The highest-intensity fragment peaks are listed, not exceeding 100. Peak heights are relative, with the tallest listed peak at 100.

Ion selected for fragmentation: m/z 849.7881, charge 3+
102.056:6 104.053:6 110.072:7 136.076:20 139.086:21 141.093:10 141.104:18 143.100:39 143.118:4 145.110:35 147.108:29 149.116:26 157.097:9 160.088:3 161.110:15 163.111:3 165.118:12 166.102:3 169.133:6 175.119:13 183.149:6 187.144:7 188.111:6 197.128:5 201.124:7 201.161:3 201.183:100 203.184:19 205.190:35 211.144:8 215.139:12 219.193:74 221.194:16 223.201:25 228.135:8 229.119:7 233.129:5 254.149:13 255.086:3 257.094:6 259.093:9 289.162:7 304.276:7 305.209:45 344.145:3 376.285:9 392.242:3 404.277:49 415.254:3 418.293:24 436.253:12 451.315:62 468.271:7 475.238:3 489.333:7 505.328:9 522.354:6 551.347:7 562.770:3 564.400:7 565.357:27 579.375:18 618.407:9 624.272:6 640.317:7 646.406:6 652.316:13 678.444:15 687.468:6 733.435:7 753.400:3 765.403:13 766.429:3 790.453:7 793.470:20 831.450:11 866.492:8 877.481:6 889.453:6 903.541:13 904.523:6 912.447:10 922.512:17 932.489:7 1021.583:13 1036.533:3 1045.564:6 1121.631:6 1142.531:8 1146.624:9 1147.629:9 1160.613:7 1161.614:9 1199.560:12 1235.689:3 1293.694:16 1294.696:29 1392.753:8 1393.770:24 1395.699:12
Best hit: (+304.21)-MTDIM(+15.99)TEGITIVEDINK(+304.21)
Confidence in the match: 0.99
Runners-up: none found
Calculated monoisotopic mass: 2546.3433 Da
Error: -0.3 ppm
Explained intensity: 21%
Bonds covered: 12 of 16
Residues the ladder does not order: T2-D3, T6-E7, I9-I11
What each peak is: 451.315 y1; 305.209 cleaved tag; 565.357 y2; 793.470 y4; 922.512 y5; 678.444 y3; 652.316 b3; 765.403 b4; 1021.583 y6; 1395.699 b10-H2O; 1199.560 b8; 436.253 b1; 912.447 b5; 1142.531 b7; 102.056 immonium E; 104.053 immonium M

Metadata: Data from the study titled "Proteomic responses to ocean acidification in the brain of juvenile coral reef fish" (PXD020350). Sample organism: Acanthochromis polyacanthus. Sample details: material: whole brain; time: juvenile, 5 weeks old; extract: protein, tryptic peptides, SCX fractionated; mixed channels: control and elevated CO2 (short-term, long-term, inter-generational) for sensitive and tolerant parental phenotypes. Protease for the digest: trypsin. The spectra were recorded on Q Exactive HF.